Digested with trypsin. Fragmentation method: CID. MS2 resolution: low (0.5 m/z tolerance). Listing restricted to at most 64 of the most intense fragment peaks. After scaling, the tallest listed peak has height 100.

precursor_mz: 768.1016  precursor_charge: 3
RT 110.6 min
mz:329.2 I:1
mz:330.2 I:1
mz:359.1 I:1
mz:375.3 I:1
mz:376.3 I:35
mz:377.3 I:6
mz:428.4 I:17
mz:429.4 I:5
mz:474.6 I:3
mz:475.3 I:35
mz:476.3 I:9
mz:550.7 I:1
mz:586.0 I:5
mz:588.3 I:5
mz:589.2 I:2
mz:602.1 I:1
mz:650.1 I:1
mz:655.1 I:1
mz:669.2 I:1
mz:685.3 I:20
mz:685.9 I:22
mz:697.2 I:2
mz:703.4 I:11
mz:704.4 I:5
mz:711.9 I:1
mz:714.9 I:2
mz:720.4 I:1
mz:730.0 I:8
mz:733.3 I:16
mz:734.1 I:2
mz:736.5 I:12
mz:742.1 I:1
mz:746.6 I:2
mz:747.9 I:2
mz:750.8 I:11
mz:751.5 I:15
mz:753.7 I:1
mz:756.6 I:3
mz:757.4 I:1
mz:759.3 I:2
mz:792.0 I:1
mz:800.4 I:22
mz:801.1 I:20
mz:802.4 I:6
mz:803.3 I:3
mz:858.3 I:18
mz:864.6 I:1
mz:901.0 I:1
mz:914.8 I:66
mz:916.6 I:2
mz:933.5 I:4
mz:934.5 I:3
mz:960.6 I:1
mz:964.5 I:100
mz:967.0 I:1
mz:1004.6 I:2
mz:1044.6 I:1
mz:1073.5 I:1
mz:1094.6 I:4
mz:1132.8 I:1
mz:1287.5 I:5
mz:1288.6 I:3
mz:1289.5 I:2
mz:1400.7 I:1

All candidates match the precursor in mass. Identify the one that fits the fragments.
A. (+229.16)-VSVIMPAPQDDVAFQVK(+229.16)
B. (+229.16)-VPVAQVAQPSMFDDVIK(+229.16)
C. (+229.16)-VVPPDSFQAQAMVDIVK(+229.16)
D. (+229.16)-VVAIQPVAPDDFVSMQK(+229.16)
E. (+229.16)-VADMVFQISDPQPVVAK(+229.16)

(+229.16)-VVPPDSFQAQAMVDIVK(+229.16), labeled C. Compare the matched b and y ions: 6 for A, 5 for B, 11 for C, 4 for D and 3 for E.

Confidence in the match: secure, 99%
Explained peaks:
964.5 b(16)++
914.8 b(15)++
475.3 y(2)+
376.3 y(1)+
800.4 b(13)++
685.3 b(11)++
858.3 b(14)++
428.4 b(2)+
703.4 y(4)+
750.8 b(12)++
476.3 y(2)+ 13C
377.3 y(1)+ 13C
802.4 y(5)+
586.0 b(9)++
704.4 y(4)+ 13C
429.4 b(2)+ 13C
588.3 y(3)+
933.5 y(6)+
803.3 y(5)+ 13C
934.5 y(6)+ 13C
1004.6 y(7)+
589.2 y(3)+ 13C